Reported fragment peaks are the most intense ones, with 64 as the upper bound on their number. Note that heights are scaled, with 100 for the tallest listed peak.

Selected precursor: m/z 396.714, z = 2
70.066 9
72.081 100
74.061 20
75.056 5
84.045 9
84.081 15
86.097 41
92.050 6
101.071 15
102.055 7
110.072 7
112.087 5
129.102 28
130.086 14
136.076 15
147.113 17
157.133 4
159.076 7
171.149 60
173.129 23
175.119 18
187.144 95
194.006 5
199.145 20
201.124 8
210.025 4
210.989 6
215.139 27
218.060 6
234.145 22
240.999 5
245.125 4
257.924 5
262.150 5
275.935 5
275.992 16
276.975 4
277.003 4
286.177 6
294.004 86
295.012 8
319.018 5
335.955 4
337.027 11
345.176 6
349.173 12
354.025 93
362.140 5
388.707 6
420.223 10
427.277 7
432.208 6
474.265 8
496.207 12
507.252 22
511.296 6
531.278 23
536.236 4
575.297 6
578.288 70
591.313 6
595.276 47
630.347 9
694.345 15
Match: TLASASSR, probability 95%
Theoretical neutral mass: 791.4137 Da
Matched intensity: 30%
Backbone bonds with an ion: 5 of 7
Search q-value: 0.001
Precursor neutral mass: 791.413 Da
Ions assigned:
70.066 9 n/a
72.081 100 n/a
74.061 20 a1
75.056 5 n/a
84.045 9 n/a
84.081 15 n/a
86.097 41 imm L/I
92.050 6 n/a
101.071 15 n/a
102.055 7 n/a
110.072 7 n/a
112.087 5 imm R-NH3
129.102 28 n/a
130.086 14 n/a
136.076 15 n/a
147.113 17 n/a
157.133 4 n/a
159.076 7 n/a
171.149 60 n/a
173.129 23 n/a
175.119 18 y1
187.144 95 a2
194.006 5 n/a
199.145 20 n/a
201.124 8 n/a
210.025 4 n/a
210.989 6 n/a
215.139 27 b2
218.060 6 n/a
234.145 22 n/a
240.999 5 n/a
245.125 4 y2-NH3
257.924 5 n/a
262.150 5 y2
275.935 5 n/a
275.992 16 n/a
276.975 4 n/a
277.003 4 n/a
286.177 6 b3
294.004 86 n/a
295.012 8 n/a
319.018 5 n/a
335.955 4 n/a
337.027 11 n/a
345.176 6 n/a
349.173 12 n/a
354.025 93 n/a
362.140 5 n/a
388.707 6 n/a
420.223 10 y4
427.277 7 n/a
432.208 6 n/a
474.265 8 n/a
496.207 12 n/a
507.252 22 y5
511.296 6 n/a
531.278 23 b6
536.236 4 n/a
575.297 6 n/a
578.288 70 y6
591.313 6 n/a
595.276 47 n/a
630.347 9 n/a
694.345 15 n/a

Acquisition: Experimental condition: organism: bacterioplankton community (unclassified bacteria); material: seawater, 0.2-3 µm filter fraction (free-living bacteria); setting: coastal North Sea, 1 m depth, spring phytoplankton bloom; time: sampling day 7; time of day: 9 pm (late); fraction: gel slice 19. Protease: trypsin. Mass spectrometer Q Exactive, fragmentation HCD.